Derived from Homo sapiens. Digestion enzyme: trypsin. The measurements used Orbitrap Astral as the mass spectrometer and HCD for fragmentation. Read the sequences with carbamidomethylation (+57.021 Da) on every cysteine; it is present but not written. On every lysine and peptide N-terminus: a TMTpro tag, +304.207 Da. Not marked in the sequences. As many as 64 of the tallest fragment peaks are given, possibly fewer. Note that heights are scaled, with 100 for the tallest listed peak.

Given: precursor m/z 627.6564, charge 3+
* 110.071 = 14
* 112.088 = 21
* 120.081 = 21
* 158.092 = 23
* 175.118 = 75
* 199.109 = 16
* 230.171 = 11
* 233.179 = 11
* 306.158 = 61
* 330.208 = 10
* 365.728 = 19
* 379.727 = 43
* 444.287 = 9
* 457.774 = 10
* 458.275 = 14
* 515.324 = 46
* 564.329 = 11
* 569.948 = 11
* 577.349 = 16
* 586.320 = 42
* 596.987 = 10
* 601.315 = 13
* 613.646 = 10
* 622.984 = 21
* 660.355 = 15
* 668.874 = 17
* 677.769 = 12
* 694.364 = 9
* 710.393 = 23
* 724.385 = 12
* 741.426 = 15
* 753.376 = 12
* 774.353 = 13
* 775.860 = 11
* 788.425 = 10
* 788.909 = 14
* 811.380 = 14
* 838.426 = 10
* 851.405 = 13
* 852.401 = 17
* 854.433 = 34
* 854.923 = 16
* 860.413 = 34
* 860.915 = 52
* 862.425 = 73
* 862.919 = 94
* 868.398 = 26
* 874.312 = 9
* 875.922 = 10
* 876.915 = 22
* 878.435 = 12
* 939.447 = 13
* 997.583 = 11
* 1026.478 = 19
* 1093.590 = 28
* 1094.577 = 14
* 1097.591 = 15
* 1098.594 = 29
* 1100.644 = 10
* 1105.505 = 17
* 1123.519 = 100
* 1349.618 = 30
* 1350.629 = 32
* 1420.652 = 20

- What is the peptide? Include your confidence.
  1. RAPEPSAGTFQEMR, probability 99%

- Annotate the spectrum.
  y1 (175.118), y2 (306.158), y6 (811.380), y7 (868.398), y8 (939.447), y9 (1026.478), y10 (1123.519), y12 (1349.618), y13 (1420.652), b4^2+ (379.727), b9^2+ (586.320), y1-NH3 (158.092), y10-H2O (1105.505), b2-NH3 (515.324), b4-NH3 (741.426), imm R-NH3 (112.088), imm F (120.081), y12 isotope (1350.629)

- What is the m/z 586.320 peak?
  m/z 586.320 is identified as b9^2+, representing the first 9 residues (RAPEPSAGT), charge 2+.

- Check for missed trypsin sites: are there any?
  The number of missed sites is 1: after R1.

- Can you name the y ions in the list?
  y1, y2, y6, y7, y8, y9, y10, y12 and y13.

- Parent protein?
  Rho guanine nucleotide exchange factor 40 (ARHGEF40, Q8TER5), residues 910 to 923.